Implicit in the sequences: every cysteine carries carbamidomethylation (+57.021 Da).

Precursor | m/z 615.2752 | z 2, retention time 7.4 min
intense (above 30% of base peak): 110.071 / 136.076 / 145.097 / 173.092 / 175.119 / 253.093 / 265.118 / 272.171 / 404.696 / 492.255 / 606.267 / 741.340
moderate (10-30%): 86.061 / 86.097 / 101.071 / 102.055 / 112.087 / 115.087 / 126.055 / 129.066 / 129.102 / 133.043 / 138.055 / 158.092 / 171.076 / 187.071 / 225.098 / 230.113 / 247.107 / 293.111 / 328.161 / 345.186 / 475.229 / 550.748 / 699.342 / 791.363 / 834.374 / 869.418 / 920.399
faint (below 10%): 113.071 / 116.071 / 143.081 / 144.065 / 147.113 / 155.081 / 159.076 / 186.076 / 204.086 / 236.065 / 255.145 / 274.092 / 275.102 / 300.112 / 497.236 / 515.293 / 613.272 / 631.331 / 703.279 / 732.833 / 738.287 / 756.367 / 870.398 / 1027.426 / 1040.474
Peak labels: y(1) +R 175.119; y(4) +PGY 492.255; y(6)(2+) +CR 404.696; y(8)(2+) +YE 550.748; b(2) +EY 293.111; b(5) +ECR 738.287; y(1)-NH3 158.092; y(4)-NH3 475.229; y(5)-NH3 631.331; y(6)-NH3 791.363; y(7)-NH3 920.399; b(2)-H2O 275.102; a(1) 102.055; a(2) 265.118; prec-H2O(2+) 606.267; immonium R-NH3 112.087; immonium C(cam) 133.043; immonium Y 136.076
Sequence: EYECRPGYR (prob. 99%)
Chemical formula: C52H76N16O17S | Calculated monoisotopic mass: 1228.5295 Da | Intensity explained: 37% | Cleavage: one end was not made by the enzyme

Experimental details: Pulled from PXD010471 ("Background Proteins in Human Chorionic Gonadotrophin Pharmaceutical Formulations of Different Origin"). Derived from Homo sapiens. For digestion, trypsin was used. Peptides were fragmented with HCD and the spectra were recorded on Q Exactive.